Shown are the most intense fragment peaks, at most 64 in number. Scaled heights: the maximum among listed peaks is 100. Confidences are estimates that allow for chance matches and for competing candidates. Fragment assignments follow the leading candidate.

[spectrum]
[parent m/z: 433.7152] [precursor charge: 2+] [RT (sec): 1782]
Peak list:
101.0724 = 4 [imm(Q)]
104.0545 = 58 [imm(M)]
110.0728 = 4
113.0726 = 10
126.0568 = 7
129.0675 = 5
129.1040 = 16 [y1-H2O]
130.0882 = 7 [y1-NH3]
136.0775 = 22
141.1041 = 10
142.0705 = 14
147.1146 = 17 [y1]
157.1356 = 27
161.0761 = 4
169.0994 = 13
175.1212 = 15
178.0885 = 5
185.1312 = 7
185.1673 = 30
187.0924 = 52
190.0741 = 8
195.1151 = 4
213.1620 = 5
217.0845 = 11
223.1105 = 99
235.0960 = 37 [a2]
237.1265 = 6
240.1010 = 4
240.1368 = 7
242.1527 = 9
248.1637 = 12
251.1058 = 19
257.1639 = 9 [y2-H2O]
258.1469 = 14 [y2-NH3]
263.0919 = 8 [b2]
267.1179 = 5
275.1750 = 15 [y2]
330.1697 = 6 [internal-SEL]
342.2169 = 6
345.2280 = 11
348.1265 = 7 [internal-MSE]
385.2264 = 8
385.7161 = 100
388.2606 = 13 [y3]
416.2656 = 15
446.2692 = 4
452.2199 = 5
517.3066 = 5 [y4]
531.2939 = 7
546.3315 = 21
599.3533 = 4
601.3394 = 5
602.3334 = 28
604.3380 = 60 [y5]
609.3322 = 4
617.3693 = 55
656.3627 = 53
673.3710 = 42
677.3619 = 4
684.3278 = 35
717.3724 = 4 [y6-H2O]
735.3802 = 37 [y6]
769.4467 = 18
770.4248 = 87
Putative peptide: MMSELQK (high)
PTMs: none
Precursor mass error: +13.9 ppm
Intensity explained: 25%
Backbone bonds with an ion: 6 of 6
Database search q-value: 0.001
Residues the ladder does not order: none

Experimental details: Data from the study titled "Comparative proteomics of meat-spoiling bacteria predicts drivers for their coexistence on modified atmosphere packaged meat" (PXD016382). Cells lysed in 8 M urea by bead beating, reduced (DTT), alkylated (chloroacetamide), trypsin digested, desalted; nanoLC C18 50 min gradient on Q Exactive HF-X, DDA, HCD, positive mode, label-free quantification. The sample: material: bacterial cells; medium: meat simulation medium; time: exponential growth phase. Protease used: trypsin. Acquisition details: instrument Q Exactive HF-X, fragmentation HCD.